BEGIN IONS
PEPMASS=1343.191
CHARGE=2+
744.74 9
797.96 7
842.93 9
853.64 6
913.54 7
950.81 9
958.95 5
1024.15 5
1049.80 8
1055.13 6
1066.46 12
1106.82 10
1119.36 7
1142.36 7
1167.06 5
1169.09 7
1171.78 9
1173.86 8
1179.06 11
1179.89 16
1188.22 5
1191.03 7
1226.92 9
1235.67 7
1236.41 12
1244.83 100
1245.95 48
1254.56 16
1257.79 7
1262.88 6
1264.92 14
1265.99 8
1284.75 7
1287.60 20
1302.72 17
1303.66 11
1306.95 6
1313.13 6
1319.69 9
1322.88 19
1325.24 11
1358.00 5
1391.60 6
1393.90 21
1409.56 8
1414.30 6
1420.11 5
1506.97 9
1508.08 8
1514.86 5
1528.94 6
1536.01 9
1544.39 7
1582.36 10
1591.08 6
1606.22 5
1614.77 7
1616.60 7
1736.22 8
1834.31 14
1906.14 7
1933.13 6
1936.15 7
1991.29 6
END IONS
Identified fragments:
y9	950.81
y10	1049.80
y11	1106.82
y14	1393.90
y15	1506.97
y18	1834.31
y19	1933.13
b11	1179.89
b17	1736.22
y13 or a12	1264.92
y15 isotope	1508.08
Top hit: LPWGELGVDLVIEGTGVFVDQEGAGK (90%)
Formula: C122H189N29O39 | Theoretical neutral mass: 2684.3697 Da | Share of listed intensity explained: 18% | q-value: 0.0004 | Order taken from the database: L1-G7, D9-V11, E13-T15, F18-K26

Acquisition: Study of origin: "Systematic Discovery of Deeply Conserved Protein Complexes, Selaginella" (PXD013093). Sample source (organism): Selaginella moellendorffii. Recorded for this sample: run type: fraction series; material: green tissue; extract: native protein extract, size exclusion chromatography; fraction: SEC fraction 05. Peptides were produced with trypsin as the protease. Source instrument: Orbitrap Fusion Lumos. The fragment scans are low resolution (about ±0.5 m/z).